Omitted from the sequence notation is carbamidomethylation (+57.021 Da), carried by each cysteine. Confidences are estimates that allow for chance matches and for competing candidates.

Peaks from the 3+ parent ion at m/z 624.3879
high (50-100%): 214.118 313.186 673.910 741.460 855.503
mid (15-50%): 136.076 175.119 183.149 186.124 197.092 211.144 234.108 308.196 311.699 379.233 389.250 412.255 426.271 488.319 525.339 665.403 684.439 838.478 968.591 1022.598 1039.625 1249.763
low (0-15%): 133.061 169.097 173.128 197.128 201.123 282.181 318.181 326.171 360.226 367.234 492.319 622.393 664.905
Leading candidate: VNVVLPPIALNGPVVTIR 0.99
Backbone bonds with an ion: 13 of 17
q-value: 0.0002
Taxon: Acetivibrio thermocellus
Peaks accounted for: 175.119 is y(1); 389.250 is y(3); 488.319 is y(4); 684.439 is y(6); 741.460 is y(7); 855.503 is y(8); 968.591 is y(9); 1039.625 is y(10); 1249.763 is y(12); 673.910 is y(13)(2+); 214.118 is b(2); 313.186 is b(3); 412.255 is b(4); 525.339 is b(5); 622.393 is b(6); 838.478 is y(8)-NH3; 1022.598 is y(10)-NH3; 664.905 is y(13)-H2O(2+); 665.403 is y(13)-NH3(2+); 197.092 is b(2)-NH3; 186.124 is a(2); 173.128 is internal VT-CO; 183.149 is internal LP-CO; 197.128 is internal PV; 201.123 is internal VT; 211.144 is internal LP; 282.181 is internal PIA; 308.196 is internal LPP; 379.233 is internal PPIA; 426.271 is internal NVVL; 492.319 is internal PPIAL

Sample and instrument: enzyme=trypsin. Instrument: Q Exactive; fragmentation: HCD.